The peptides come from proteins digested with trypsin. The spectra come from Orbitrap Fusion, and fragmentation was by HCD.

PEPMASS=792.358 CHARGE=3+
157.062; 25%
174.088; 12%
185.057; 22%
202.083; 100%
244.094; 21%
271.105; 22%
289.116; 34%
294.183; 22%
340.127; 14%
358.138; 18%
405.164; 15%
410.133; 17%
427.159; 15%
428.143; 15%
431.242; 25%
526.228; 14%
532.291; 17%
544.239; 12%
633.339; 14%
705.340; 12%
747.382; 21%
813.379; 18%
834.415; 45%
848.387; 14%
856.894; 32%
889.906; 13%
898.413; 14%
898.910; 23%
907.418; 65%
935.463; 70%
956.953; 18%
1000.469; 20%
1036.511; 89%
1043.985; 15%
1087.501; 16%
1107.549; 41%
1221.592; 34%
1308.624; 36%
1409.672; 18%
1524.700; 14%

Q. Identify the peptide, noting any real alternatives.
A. SNSSSVTSTDTSNATTSNTTHFK (secure, 99%)

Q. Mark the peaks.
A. b2 202.08; y9 1036.51; y8 935.46; y17^2 907.42; y7 834.42; y10 1107.55; y12 1308.62; y11 1221.59; b3 289.12; y16^2 856.89; y3 431.24; y17-NH3^2 898.91; b2-NH3 185.06; b3-H2O 271.11; y2 294.18; y6 747.38; y19^2 1000.47; y18^2 956.95; b4-H2O 358.14; y13 1409.67; y15^2 813.38; y4 532.29; y21^2 1087.50; y20^2 1043.99; int TSTD 405.16; y14 1524.70; y17-H2O^2 898.41; y5 633.34; y16-NH3^2 848.39; y13^2 705.34; a2 174.09; b6-H2O 544.24

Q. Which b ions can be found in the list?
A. b2 and b3.

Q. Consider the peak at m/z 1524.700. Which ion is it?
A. m/z 1524.700 is due to y14, that is, the last 14 residues (DTSNATTSNTTHFK), charge 1+.

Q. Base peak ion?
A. m/z 202.083 = b2; the first 2 residues (SN), charge 1+.

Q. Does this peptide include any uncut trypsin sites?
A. Zero missed sites.